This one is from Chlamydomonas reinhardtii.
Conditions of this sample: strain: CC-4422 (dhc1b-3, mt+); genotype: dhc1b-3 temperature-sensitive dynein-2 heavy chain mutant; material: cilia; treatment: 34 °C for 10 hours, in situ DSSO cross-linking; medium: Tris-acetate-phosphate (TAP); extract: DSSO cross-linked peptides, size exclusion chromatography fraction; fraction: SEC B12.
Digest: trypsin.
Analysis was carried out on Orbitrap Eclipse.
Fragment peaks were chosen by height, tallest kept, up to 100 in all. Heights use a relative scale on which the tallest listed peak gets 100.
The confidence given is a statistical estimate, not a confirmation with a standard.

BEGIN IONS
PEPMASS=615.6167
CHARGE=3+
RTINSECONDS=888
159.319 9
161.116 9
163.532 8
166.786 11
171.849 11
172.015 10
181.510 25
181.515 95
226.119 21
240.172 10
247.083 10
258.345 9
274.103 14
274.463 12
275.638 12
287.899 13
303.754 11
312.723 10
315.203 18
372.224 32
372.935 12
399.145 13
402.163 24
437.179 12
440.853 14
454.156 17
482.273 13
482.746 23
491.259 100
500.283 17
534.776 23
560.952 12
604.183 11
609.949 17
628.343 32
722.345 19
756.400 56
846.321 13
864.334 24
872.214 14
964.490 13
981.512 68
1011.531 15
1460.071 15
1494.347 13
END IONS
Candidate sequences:
1. SGEGASSSNSPQQQQGPAK, 0.99
Mods: none
Elemental formula: C72H117N25O32
Monoisotopic mass: 1843.8296 Da
Bonds covered: 9 of 18
Species: Chlamydomonas reinhardtii
Neutral mass: 1843.828 Da
Order taken from the database: S1-E3, G4-A5, S6-N9, P11-Q12, P17-K19
Annotated peaks: 315.203 [y3], 372.224 [y4], 500.283 [y5], 628.343 [y6], 756.400 [y7], 981.512 [y9], 491.259 [y9^2], 534.776 [y10^2], 722.345 [y14^2], 274.103 [b3], 402.163 [b5], 864.334 [b10], 964.490 [y9-17], 482.746 [y9-17^2], 846.321 [b10-18], 226.119 [int(PQ)]